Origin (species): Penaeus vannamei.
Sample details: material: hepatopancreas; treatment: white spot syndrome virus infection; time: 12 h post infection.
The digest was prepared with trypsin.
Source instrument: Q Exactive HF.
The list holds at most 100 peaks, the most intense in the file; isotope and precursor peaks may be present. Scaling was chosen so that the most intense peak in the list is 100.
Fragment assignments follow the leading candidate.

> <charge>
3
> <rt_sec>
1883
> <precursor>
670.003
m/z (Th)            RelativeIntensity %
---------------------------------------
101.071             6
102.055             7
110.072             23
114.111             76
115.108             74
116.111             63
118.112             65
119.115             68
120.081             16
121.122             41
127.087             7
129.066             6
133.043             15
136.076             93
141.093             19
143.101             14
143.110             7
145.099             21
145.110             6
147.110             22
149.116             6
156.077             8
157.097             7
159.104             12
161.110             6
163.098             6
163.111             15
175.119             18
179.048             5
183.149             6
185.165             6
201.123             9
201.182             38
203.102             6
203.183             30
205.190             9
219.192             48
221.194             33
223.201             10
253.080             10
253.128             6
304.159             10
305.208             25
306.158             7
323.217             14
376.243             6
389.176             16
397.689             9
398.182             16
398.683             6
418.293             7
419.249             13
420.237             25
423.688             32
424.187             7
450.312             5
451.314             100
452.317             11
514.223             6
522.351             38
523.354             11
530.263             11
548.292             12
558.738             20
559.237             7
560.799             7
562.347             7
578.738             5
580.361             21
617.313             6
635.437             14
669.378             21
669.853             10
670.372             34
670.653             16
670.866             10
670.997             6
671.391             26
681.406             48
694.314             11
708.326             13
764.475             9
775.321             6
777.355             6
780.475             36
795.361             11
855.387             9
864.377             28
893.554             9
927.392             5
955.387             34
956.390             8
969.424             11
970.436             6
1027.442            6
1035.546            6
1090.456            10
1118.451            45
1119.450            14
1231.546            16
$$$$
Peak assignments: y1 +K(itraq8) = 451.314, y2 +A = 522.351, y3 +L = 635.437, y4 +E = 764.475, y11²⁺ = 795.361, b1 +(itraq8)-N = 419.249, b2 +E = 548.292, b3 +C(cam) = 708.326, b4 +F = 855.387, b5 +N = 969.424, imm. E = 102.055, imm. C(cam) = 133.043, whole tag = 305.208, reporter ion = 114.111, reporter ion = 115.108, reporter ion = 116.111, reporter ion = 118.112, reporter ion = 119.115, reporter ion = 121.122, y1 isotope = 452.317, y2 isotope = 523.354, b5 isotope = 970.436
Leading candidate: (itraq8)-NEC(cam)FNM(ox)GAELAK(itraq8)
Match probability: 99%
Theoretical neutral mass: 2007.0015 Da; Bond coverage: 9 of 11; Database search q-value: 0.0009; Species: Penaeus vannamei; Order not shown by the fragments: M6-A8